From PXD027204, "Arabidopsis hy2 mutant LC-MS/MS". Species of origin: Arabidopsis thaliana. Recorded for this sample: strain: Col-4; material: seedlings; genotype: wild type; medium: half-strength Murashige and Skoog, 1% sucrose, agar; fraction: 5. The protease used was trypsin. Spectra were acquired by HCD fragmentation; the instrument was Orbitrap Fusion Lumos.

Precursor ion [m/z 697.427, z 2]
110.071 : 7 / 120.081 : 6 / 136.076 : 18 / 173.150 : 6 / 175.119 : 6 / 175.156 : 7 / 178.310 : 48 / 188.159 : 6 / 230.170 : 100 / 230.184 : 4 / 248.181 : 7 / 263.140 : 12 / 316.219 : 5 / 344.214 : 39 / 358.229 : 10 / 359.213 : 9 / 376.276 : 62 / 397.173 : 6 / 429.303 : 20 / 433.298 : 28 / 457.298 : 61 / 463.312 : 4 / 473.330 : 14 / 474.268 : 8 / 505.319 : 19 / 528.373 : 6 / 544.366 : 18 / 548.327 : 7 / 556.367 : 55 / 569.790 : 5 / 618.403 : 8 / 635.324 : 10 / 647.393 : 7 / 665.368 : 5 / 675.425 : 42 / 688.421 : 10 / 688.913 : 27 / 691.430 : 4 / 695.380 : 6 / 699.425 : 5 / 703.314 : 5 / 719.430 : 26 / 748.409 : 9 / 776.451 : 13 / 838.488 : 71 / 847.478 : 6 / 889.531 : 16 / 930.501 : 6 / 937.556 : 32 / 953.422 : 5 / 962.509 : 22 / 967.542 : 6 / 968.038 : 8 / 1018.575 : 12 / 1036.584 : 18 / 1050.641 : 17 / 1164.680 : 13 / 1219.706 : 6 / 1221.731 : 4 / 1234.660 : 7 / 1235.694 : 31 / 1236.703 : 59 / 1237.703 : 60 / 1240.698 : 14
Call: (tmt)-NLVYGLEK(tmt)
Conf.: confident
Elemental formula: C59[13C]8H110N12[15N]2O17
Calculated mass: 1392.8382 Da
Matched intensity: 56%
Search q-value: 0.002
Precursor neutral mass: 1392.839 Da
Residues whose order the peaks leave open: none
Peaks accounted for: 376.276: y1 | 505.319: y2 | 618.403: y3 | 675.425: y4 | 838.488: y5 | 937.556: y6 | 1050.641: y7 | 344.214: b1 | 457.298: b2 | 556.367: b3 | 719.430: b4 | 776.451: b5 | 889.531: b6 | 1018.575: b7 | 316.219: a1 | 429.303: a2 | 528.373: a3 | 691.430: a4 | 688.421: precursor-H2O++ | 688.913: precursor-NH3++ | 263.140: internal-VY | 136.076: imm. Y | 230.170: cleaved tag
Probably mixed in: (tmt)-EFELVDGK(tmt) (2+, m/z 697.90): 433.298: y2 | 548.327: y3 | 635.324: b3 | 647.393: y4 | 748.409: b4 | 847.478: b5 | 962.509: b6 | 1036.584: y7